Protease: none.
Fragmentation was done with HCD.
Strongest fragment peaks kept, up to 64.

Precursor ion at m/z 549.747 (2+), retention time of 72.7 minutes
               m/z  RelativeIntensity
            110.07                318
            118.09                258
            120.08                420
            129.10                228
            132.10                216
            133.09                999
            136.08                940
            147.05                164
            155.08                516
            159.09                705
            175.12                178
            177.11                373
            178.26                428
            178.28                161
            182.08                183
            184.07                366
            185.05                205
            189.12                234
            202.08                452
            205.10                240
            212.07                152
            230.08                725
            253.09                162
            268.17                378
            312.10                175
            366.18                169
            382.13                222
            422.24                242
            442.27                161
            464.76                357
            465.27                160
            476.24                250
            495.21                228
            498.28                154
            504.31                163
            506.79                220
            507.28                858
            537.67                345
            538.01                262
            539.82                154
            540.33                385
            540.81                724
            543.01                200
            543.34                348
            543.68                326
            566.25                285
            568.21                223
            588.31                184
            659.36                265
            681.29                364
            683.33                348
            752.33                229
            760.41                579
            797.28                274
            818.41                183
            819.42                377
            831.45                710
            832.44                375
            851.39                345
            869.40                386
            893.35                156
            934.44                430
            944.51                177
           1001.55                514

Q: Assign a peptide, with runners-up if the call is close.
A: NDWEDHLAV - 99%

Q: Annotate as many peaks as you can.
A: [(110.07, "imm(H)"), (118.09, "y1"), (159.09, "imm(W)"), (189.12, "y2"), (202.08, "a2"), (212.07, "b2-H2O"), (230.08, "b2"), (366.18, "int DHL"), (382.13, "int EDH"), (495.21, "int EDHL"), (568.21, "int WEDH"), (683.33, "y6"), (797.28, "b6"), (851.39, "y7-H2O"), (869.40, "y7")]